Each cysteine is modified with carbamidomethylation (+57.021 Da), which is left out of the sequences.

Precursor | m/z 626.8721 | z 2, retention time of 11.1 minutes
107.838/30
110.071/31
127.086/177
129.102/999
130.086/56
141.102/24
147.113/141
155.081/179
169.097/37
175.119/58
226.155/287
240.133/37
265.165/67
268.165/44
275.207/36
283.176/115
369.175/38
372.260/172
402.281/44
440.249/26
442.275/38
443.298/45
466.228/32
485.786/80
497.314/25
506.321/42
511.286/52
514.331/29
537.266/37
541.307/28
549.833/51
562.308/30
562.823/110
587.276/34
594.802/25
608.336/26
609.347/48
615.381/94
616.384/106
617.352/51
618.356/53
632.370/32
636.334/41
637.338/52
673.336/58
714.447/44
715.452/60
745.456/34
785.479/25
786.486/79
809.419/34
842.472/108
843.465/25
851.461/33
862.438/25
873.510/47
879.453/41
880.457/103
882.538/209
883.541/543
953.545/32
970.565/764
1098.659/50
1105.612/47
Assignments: 127.086 [a2+] | 129.102 [y1-H2O+] | 130.086 [y1-NH3+] | 147.113 [y1+] | 155.081 [b2+] | 265.165 [b3-H2O+] | 283.176 [b3+] | 402.281 [y3+] | 440.249 [internal PQLT] | 485.786 [y8++] | 549.833 [y9++] | 618.356 [parent-NH3++] | 632.370 [y5+] | 745.456 [y6+] | 851.461 [b8+] | 873.510 [y7+] | 953.545 [y8-NH3+] | 970.565 [y8+] | 1098.659 [y9+]
Possible sequences:
1. GPKPQLTEVRK (0.99)
Theoretical neutral mass: 1251.7299 Da
Intensity explained: 49%
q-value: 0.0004
Measured neutral mass: 1251.730 Da

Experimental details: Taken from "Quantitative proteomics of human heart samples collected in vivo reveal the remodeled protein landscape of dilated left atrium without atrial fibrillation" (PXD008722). organism=Homo sapiens. Sample conditions: material: right atrium biopsy; clinical group: mitral valve regurgitation; fraction: 3. Proteins were digested with trypsin. Acquisition: HCD on Q Exactive.